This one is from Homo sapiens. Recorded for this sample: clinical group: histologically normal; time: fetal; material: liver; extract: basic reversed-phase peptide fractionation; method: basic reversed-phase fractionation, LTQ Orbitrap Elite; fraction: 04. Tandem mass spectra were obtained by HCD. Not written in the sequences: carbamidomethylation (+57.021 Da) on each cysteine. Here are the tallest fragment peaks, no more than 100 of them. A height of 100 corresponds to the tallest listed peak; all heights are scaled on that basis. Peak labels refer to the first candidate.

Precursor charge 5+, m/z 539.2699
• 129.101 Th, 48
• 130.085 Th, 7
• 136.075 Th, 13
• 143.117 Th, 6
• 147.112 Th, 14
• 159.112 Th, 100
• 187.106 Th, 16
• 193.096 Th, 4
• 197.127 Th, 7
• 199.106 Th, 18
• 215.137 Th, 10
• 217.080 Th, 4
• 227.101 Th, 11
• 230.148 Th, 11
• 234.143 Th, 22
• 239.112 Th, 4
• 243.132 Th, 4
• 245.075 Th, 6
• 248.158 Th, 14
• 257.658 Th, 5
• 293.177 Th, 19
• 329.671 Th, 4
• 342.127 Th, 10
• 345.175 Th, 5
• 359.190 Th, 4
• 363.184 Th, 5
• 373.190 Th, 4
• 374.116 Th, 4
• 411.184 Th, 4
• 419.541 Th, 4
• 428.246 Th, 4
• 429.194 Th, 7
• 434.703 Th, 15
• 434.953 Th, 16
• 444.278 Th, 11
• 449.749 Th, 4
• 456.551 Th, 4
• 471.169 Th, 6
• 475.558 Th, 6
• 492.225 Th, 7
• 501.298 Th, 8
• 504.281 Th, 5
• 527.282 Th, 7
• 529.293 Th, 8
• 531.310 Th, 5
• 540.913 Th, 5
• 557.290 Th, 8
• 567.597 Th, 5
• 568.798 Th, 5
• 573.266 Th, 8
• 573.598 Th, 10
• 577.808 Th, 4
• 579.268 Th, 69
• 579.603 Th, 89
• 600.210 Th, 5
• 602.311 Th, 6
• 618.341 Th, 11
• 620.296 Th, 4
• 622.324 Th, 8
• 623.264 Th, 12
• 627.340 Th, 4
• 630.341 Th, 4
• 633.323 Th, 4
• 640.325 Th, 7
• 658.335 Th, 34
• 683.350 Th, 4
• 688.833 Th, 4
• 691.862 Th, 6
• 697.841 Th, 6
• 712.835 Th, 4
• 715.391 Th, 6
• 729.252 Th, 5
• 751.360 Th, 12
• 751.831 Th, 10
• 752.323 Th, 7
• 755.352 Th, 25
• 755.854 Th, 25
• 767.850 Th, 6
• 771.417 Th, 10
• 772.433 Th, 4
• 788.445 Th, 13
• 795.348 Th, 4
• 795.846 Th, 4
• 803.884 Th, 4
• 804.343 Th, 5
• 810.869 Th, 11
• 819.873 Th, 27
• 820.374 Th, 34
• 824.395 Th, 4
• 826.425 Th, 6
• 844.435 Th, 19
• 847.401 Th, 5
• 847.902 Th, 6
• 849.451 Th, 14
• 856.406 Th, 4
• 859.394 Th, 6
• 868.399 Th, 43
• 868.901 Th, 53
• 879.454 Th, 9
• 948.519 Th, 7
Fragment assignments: 147.112 y1, 234.143 y2, 363.184 y3, 492.225 y4, 623.264 y5, 751.360 y6, 879.454 y7, 504.281 y8^2, 568.798 y9^2, 633.323 y10^2, 697.841 y11^2, 755.352 y12^2, 819.873 y13^2, 868.399 y14^2, 579.268 y14^3, 187.106 b2, 602.311 b6, 715.391 b7, 844.435 b8, 129.101 y1-H2O, 130.085 y1-NH3, 345.175 y3-H2O, 688.833 y11-H2O^2, 810.869 y13-H2O^2, 859.394 y14-H2O^2, 527.282 b5-H2O, 826.425 b8-H2O, 159.112 a2, 342.127 internal PED, 359.190 internal TKE, 374.116 internal EDE, 428.246 internal KEGL, 429.194 internal EGLE, 471.169 internal PEDE, 600.210 internal PEDEE, 729.252 internal PEDEEE, 579.603 y14^3 13C, 755.854 y12^2 13C, 820.374 y13^2 13C, 868.901 y14^2 13C
Rank 1: SVTKEGLELPEDEEEKKKMEESK
Confidence: very high, 99%
Mods: none; Formula: C113H190N28O45S; Calculated mass: 2691.3161 Da; Precursor error: -1.1 ppm; Backbone bonds with an ion: 18 of 22